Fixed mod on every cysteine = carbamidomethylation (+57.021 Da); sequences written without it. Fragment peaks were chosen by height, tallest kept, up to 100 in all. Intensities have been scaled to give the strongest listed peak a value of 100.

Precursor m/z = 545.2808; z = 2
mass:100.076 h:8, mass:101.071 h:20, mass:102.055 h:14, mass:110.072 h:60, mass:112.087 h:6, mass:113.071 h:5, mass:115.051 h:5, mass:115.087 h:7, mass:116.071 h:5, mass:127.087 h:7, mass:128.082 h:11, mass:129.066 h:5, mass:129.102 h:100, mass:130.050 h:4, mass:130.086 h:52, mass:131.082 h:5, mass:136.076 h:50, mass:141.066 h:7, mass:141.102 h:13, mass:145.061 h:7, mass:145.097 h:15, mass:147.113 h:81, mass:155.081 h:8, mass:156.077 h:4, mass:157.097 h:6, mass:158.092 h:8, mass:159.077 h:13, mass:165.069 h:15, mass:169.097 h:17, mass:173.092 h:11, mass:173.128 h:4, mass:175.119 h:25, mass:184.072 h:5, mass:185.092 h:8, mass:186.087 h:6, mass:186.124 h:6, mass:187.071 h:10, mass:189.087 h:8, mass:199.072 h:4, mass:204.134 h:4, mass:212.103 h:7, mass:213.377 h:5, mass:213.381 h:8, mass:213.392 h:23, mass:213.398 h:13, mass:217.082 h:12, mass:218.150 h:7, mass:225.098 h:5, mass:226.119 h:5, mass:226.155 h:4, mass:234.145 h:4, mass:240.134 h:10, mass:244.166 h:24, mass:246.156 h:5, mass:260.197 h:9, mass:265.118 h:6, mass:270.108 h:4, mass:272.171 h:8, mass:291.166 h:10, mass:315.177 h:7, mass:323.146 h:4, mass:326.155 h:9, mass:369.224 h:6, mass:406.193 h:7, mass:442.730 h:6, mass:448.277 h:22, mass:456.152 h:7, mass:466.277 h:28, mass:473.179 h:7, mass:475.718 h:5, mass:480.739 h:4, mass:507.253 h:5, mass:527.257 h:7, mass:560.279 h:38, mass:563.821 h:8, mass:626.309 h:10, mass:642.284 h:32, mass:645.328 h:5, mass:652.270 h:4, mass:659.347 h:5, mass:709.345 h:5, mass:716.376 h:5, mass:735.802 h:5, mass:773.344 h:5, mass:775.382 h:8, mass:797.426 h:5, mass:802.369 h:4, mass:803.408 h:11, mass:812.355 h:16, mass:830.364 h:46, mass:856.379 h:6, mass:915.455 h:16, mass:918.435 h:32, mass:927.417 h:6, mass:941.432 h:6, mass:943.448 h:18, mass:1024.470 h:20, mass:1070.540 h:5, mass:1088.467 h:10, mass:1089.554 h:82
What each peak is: {"y1-H2O+": 129.10, "p+": 1089.55, "y1+": 147.11, "y1-NH3+": 130.09, "b8+": 830.36, "b6+": 642.28, "y4+": 448.28, "b9+": 943.45, "a9+": 915.46, "b8-H2O+": 812.36, "b2+": 159.08, "y2+": 260.20, "y7+": 775.38, "b2-H2O+": 141.07, "b5+": 527.26, "b3+": 315.18, "immonium R-NH3": 112.09, "a2+": 131.08, "a8+": 802.37}
First choice: ASRPDDTSIK, firm, 98%
Molecular formula: C44H76N14O18
Theoretical neutral mass: 1088.5462 Da
Mass error: +0.8 ppm
Intensity explained: 39%
Bonds covered: 6 of 9
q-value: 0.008
Precursor neutral mass: 1088.547 Da
Residues the ladder does not order: A1-S2, P4-D5, T7-S8

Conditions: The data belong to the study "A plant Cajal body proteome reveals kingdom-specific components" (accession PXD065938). The sample was taken from Nicotiana benthamiana. The peptides result from digestion with trypsin. Fragments with a clear isotope pattern were recalculated as singly charged ions.